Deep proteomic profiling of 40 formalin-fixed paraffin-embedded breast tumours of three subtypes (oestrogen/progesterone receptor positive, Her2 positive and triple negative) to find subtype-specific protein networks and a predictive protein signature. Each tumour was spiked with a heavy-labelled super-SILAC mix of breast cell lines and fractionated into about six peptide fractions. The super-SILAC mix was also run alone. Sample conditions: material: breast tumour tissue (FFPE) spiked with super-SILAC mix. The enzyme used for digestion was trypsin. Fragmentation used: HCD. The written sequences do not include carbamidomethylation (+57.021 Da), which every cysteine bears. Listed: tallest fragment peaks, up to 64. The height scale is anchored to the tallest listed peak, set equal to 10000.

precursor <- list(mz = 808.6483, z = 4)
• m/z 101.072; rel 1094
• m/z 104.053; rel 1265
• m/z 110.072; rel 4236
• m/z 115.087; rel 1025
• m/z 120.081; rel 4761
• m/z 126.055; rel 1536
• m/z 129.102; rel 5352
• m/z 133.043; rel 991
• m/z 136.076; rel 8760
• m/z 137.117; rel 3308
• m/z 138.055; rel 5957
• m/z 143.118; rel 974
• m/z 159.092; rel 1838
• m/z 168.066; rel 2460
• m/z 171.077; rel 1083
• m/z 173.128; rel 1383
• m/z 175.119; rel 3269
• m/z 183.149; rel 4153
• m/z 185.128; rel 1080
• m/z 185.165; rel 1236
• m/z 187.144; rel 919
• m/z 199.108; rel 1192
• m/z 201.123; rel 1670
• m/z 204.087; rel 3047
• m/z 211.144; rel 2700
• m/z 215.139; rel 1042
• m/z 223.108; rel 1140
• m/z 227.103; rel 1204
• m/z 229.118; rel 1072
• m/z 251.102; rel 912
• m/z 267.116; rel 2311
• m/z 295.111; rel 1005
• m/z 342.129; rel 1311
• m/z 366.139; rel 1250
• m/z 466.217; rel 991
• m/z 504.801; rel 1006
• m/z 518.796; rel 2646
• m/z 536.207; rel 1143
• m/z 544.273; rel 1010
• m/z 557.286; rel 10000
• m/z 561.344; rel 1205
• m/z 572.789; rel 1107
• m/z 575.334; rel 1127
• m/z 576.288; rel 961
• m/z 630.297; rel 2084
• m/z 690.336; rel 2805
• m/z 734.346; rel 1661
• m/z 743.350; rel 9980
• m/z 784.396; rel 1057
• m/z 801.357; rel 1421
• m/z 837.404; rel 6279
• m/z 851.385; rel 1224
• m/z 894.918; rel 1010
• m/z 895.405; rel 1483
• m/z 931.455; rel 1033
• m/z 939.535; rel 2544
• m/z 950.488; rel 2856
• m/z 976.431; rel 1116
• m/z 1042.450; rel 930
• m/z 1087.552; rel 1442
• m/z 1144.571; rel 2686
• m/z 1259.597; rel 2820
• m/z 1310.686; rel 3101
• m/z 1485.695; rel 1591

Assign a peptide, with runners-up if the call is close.
KKYKVEYPIMYSTDPEN[Deamidated]GHIFNCIQR [99%]

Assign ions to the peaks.
Imm-Q = 101.07 | Imm-M = 104.05 | Imm-H = 110.07 | Imm-F = 120.08 | b2 2+ = 129.10 | Imm-C(cam) = 133.04 | Imm-Y = 136.08 | y1 = 175.12 | internal PI-CO = 183.15 | internal PE-CO = 199.11 | internal VE-CO = 201.12 | internal PI = 211.14 | internal YS-CO = 223.11 | internal PE = 227.10 | internal VE = 229.12 | internal YS = 251.10 | internal MY-CO = 267.12 | internal MY = 295.11 | internal DPE = 342.13 | b8 2+ = 518.80 | internal PEN[Deamidated]GH = 536.21 | y8 2+ = 544.27 | y9 2+ = 572.79 | b9 2+ = 575.33 | y4 = 576.29 | y10 2+ = 630.30 | y5 = 690.34 | y12-H2O 2+ = 734.35 | y12 2+ = 743.35 | y6 = 837.40 | y14 2+ = 851.39 | y22 3+ = 895.41 | b7 = 939.54 | y7 = 950.49 | y16 2+ = 976.43 | y8 = 1087.55 | y9 = 1144.57 | y10 = 1259.60 | y12 = 1485.70

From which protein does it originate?
Glutathione S-transferase 3, mitochondrial (MGST3, O14880), residues 34 to 59.

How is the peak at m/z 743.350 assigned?
m/z 743.350 is assigned as y12 2+, that is, the last 12 residues (PENGHIFNCIQR), charge 2+.

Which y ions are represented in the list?
y1, y4, y5, y6, y7, y8, y9, y10, y12, y14, y16 and y22.

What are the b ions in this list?
b2, b7, b8 and b9.